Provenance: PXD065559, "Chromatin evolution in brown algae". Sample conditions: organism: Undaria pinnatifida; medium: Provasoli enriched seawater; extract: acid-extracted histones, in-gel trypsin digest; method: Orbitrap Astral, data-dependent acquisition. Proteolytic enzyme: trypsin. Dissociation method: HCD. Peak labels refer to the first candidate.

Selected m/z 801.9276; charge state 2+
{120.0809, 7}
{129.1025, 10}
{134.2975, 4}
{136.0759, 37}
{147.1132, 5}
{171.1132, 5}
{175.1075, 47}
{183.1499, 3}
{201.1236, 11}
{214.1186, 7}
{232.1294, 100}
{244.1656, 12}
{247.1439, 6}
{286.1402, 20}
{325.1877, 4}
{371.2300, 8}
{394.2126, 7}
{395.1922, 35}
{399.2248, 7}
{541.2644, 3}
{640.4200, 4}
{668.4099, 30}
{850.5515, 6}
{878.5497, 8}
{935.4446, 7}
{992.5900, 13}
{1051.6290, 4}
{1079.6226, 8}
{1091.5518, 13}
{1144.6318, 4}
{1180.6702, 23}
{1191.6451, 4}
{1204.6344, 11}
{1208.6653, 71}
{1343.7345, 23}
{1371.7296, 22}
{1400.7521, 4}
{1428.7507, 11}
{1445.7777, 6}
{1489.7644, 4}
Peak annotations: nothing assigned
Sequence: none found
Neutral mass: 1601.841 Da